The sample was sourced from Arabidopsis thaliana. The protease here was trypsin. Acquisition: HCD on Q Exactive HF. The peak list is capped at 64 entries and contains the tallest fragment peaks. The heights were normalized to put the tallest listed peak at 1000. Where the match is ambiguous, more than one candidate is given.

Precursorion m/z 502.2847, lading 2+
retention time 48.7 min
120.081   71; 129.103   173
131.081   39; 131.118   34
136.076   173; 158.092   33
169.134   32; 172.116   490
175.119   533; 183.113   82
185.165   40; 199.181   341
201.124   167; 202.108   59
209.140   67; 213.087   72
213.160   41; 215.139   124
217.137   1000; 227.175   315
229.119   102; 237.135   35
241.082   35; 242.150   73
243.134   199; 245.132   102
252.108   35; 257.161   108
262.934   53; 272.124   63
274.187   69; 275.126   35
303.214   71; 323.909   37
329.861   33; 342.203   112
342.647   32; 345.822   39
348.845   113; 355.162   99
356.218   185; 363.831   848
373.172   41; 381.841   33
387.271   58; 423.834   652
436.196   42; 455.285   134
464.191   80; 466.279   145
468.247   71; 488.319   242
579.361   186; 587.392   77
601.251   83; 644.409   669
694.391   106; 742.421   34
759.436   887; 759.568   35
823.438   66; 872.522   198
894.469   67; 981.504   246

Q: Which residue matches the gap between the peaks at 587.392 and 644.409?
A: Difference 57.017, in line with glycine (G) (residue mass 57.021).

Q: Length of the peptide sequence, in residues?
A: 9 residues long.

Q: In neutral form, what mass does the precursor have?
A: (m/z − 1.00728) × 2 = 1002.555 Da.

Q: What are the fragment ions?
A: 175.119 y1 | 274.187 y2 | 387.271 y3 | 488.319 y4 | 587.392 y5 | 644.409 y6 | 759.436 y7 | 872.522 y8 | 245.132 b2 | 158.092 y1-NH3 | 257.161 y2-NH3 | 217.137 a2 | 272.124 int(DGV) | 373.172 int(DGVT)

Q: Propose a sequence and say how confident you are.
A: MLDGVTIVR
Match confidence: 99%

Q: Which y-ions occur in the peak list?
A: y1, y2, y3, y4, y5, y6, y7 and y8.

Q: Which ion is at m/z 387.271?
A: The m/z 387.271 peak is y3, meaning the last 3 residues (IVR), charge 1+.

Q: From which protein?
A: Large ribosomal subunit protein uL6z/uL6y (RPL9B, P49209), residues 131 to 139 (shared; other genes: 5).